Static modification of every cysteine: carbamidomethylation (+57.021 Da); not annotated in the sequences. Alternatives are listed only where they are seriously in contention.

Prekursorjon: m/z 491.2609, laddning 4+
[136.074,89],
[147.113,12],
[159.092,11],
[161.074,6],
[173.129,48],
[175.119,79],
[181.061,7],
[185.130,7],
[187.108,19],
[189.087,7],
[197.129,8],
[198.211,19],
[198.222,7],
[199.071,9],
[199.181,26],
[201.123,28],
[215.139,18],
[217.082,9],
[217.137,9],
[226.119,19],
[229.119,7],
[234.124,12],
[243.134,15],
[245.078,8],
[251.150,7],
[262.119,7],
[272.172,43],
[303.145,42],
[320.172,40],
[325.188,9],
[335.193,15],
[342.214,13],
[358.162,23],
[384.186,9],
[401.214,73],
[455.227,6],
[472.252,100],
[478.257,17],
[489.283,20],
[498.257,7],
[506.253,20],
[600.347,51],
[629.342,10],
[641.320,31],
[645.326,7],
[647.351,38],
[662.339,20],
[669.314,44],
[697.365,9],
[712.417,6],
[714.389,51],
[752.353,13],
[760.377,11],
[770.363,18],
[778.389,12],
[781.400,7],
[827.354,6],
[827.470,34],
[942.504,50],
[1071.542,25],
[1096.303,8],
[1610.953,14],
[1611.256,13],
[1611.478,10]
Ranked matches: {"KVNFTGMLEDLNKAPER": "98%"}
Modified residues: none | Formula: C85H140N24O27S | Theoretical neutral mass: 1961.0040 Da | Intensity explained: 52% | Cleavages seen: 12 of 16 | From protein: Aspartate aminotransferase (G4VC15) | Location: 159-175 | Organism: Schistosoma mansoni | Measured neutral mass: 1961.014 Da
Peaks accounted for:
y1+ 175.119
internal-DL-CO 201.123
internal-LE-CO 215.139
internal-ED-CO 217.082
internal-DL 229.119
internal-NF-CO 234.124
internal-LE 243.134
internal-ED 245.078
internal-NF 262.119
b3-NH3+ 325.188
b3+ 342.214
internal-LED 358.162
y3-NH3+ 384.186
y3+ 401.214
y4-NH3+ 455.227
y4+ 472.252
b4+ 489.283
y5+ 600.347
b6-H2O+ 629.342
b6+ 647.351
y6-NH3+ 697.365
y6+ 714.389
b7-H2O+ 760.377
b7+ 778.389
b14++ 781.400
y7+ 827.470
y8+ 942.504
y9+ 1071.542

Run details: The analysed material came from Schistosoma mansoni. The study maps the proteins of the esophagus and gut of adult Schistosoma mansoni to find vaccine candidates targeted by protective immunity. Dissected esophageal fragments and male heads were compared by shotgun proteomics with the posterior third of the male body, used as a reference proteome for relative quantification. The sample: material: esophageal fragment; time: adult, 45 days after mouse infection. Proteolytic enzyme: trypsin.